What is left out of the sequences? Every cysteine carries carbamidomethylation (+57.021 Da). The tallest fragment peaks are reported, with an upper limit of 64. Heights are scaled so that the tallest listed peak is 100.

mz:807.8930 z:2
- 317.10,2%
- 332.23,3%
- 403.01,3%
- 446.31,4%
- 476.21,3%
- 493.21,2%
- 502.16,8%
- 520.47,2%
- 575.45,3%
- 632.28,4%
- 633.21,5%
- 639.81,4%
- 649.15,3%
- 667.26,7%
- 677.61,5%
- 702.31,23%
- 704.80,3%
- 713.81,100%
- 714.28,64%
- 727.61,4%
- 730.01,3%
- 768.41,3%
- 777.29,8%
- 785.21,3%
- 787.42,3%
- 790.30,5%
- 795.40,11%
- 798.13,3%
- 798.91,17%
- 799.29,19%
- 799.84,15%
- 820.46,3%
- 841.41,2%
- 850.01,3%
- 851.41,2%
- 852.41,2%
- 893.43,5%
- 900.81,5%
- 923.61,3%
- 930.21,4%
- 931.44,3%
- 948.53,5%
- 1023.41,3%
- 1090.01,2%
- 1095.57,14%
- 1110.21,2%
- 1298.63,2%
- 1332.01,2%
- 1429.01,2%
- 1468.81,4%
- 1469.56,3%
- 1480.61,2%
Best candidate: TSPYAFQGMGEEGLK (confidence 0.99)
Chemical formula: C71H107N17O24S | Intensity explained: 42% | Cleavages seen: 9 of 14 | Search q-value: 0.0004 | Protein: Phospho-2-dehydro-3-deoxyheptonate aldolase (dsmv_1982, S7V4L9) | Protein positions: 134-148 | Species: Desulfococcus multivorans | Order not fixed by the main ion series: T1-S2, P3-A5, G10-E11, G13-L14
Fragment annotation: y4 446.31, y6 632.28, b6 667.26, y13^2 713.81, b7 795.40, precursor-H2O^2 798.91, y8 820.46, b8 852.41, y9 948.53, b10-NH3 1023.41, y10 1095.57, b12 1298.63, b14 1468.81

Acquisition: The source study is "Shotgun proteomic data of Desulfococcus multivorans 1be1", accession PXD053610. The origin of the sample is Desulfococcus multivorans DSM 2059. Sample conditions: strain: 1be1 (DSM 2059); material: cells; extract: whole-cell lysate, tryptic digest (soluble proteins, shotgun). Protease used: trypsin. MS used: Bruker Daltonics amaZon series. The fragment scans are low resolution (about ±0.5 m/z).